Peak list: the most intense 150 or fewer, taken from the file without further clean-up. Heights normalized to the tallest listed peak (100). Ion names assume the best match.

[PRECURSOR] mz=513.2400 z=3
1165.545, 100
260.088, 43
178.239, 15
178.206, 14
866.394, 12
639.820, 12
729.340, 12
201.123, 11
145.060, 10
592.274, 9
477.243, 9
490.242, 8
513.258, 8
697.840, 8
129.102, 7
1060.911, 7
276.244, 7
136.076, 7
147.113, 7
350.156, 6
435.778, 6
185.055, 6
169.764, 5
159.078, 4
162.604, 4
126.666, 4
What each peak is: 129.102 y1-H2O; 145.060 b2; 147.113 y1; 260.088 b3; 477.243 y4; 490.242 y8^2; 592.274 y5; 639.820 y11^2; 729.340 y6; 866.394 y7; 1165.545 y10
Top candidate: SGDIGELHHDGC[Carbamidomethyl]IK (0.99)
Mods: carbamidomethylation on C12
Formula: C63H100N20O23S
Theoretical neutral mass: 1536.6991 Da
Precursor error: -0.6 ppm
Explained intensity: 67%
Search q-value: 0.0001

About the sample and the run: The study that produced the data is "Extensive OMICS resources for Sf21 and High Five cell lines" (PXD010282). Species in the dataset: Spodoptera frugiperda and Trichoplusia ni. Conditions of this sample: strain: High Five; material: cells; extract: tryptic peptides, high pH reversed-phase prefractionated; method: MaxQuant Andromeda peak list, HCD FTMS. Protease: trypsin. The peak lists were processed by MaxQuant, which moves fragments of known charge to their 1+ m/z.